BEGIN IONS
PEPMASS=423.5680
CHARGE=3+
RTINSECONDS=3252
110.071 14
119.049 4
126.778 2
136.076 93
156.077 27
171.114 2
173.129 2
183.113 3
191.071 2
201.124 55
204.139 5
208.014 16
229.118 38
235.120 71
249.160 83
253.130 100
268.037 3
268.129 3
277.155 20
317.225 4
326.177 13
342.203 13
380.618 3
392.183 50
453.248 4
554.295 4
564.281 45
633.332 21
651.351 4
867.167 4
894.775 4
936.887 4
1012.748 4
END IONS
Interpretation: YIDLLPTSLPH (confidence 50%) or YIDLIPTSLPH (confidence 50%)
The I/L forms fit the peaks equally well.
Labelled peaks for the first candidate: 156.08 (y1), 253.13 (y2), 453.25 (y4), 554.30 (y5), 651.35 (y6), 326.18 (y6++), 277.16 (b2), 392.18 (b3), 235.12 (y2-H2O), 633.33 (y6-H2O), 249.16 (a2), 173.13 (SL-CO internal), 183.11 (SL-H2O internal), 201.12 (SL internal), 229.12 (ID internal), 342.20 (IDL internal), 110.07 (imm(H)), 136.08 (imm(Y))

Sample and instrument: Sample species: Homo sapiens. The experiment used HCD for fragmentation.